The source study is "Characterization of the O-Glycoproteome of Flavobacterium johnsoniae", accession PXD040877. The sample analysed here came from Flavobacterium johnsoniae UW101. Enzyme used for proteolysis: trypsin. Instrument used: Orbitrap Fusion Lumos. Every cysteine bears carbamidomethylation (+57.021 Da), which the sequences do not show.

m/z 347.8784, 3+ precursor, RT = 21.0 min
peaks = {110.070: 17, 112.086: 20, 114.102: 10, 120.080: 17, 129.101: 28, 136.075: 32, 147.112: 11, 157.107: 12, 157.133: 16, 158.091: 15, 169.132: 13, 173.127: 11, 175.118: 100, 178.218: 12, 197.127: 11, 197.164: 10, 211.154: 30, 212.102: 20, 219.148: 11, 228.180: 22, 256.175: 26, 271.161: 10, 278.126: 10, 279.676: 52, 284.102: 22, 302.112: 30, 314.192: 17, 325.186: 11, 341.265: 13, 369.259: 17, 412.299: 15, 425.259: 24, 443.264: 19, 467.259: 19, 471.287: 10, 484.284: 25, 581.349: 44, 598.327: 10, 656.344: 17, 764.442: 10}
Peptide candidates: {"RVLDNLRR": "secure, 99%"}
Monoisotopic mass: 1040.6203 Da | Error: -6.6 ppm | Explained intensity: 50% | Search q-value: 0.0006 | Protein match: Beta-lactamase domain protein (Fjoh_2442, A5FH55) | Location: 103-110 | Species: Flavobacterium johnsoniae | Neutral mass: 1040.613 Da
Ion assignments: 112.086 is immonium R-NH3 | 120.080 is b2-NH3++ | 157.107 is y1-H2O | 158.091 is y1-NH3 | 175.118 is y1 | 228.180 is a2 | 256.175 is b2 | 271.161 is y4-NH3++ | 279.676 is y4++ | 314.192 is y2-NH3 | 341.265 is a3 | 369.259 is b3 | 443.264 is y7++ | 467.259 is b4-NH3 | 484.284 is b4 | 598.327 is b5 | 656.344 is y5-NH3